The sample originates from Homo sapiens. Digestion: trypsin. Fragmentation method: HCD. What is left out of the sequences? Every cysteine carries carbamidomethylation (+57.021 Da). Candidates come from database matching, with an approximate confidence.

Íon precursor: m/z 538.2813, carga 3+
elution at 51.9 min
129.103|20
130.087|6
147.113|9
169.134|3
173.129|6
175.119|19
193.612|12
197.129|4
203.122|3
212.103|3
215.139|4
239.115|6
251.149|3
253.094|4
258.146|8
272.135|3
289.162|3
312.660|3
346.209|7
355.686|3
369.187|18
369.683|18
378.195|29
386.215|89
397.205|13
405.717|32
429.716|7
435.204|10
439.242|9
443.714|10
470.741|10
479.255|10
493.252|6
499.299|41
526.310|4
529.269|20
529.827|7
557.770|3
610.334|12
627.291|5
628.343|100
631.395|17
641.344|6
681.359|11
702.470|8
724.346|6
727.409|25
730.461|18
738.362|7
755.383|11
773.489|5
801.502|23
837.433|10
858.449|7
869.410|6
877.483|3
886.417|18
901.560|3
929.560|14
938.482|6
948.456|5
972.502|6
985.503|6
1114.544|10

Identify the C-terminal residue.
R, arginine.

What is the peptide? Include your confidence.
{"KFLHDNMVEIPNR": "99%"}

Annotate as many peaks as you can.
175.119 y1, 193.612 y3++, 212.103 PN internal, 251.149 LH internal, 253.094 HD internal, 272.135 y2-NH3, 289.162 y2, 312.660 b5-NH3++, 369.187 y3-NH3, 369.683 b6-NH3++, 378.195 b6++, 386.215 y3, 435.204 b7-NH3++, 443.714 b7++, 493.252 b8++, 499.299 y4, 526.310 b4, 557.770 b9++, 610.334 y5-H2O, 628.343 y5, 641.344 b5, 727.409 y6, 738.362 b6-NH3, 755.383 b6, 858.449 y7, 869.410 b7-NH3, 886.417 b7, 972.502 y8, 985.503 b8, 1114.544 b9

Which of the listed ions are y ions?
y1, y2, y3, y4, y5, y6, y7 and y8.